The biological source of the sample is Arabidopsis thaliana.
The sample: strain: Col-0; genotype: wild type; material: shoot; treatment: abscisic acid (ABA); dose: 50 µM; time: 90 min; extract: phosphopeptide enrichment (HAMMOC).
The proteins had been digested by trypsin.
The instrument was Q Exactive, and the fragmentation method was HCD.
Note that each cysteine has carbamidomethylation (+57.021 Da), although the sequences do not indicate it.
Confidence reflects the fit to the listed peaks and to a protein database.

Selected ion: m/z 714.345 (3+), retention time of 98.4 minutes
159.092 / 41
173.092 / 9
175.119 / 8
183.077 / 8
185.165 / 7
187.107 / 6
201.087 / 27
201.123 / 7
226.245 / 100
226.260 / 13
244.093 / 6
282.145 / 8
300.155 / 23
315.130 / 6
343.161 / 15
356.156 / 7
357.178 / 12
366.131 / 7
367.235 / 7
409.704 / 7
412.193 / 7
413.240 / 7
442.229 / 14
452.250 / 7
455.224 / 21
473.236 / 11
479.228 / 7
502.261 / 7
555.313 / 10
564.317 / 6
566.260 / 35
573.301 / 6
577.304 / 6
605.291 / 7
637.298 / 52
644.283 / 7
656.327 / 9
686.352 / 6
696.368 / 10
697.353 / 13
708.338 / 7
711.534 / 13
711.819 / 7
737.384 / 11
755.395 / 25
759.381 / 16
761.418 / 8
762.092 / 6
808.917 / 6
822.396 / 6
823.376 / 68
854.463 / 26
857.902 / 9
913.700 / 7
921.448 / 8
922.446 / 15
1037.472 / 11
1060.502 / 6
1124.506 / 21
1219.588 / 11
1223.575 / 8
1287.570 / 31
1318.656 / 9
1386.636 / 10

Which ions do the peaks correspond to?
y4 479.228, y5 566.260, y6 637.298, y7 823.376, y7(2+) 412.193, y8 922.446, y9 1037.472, y10 1124.506, y11 1287.570, y11(2+) 644.283, y12 1386.636, y17(2+) 921.448, b2 201.087, b3 300.155, b4 413.240, b7 656.327, b8 755.395, b9 854.463, b12 1219.588, b13 1318.656, y5-64 502.261, y6-64 573.301, y7-64 759.381, y10-64 1060.502, y11-64 1223.575, b2-18 183.077, b3-18 282.145, b5-18 452.250, b8-18 737.384, a2 173.092, precursor-18(3+) 708.338, internal GAD 244.093, internal GADV 343.161, internal IGAD 357.178, internal YSD 366.131, Imm-W 159.092

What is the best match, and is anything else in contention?
EAVIGADVVYSDVWASM[+15.9949]GQK, 99%

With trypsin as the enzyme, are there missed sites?
Zero.

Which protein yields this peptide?
Ornithine transcarbamylase, chloroplastic (OTC, O50039), residues 282 to 301; the same sequence is also encoded elsewhere (other genes: 2).

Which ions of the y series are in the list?
y4, y5, y6, y7, y8, y9, y10, y11, y12 and y17.

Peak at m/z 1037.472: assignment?
m/z 1037.472 represents y9, namely the last 9 residues (DVWASMGQK), charge 1+.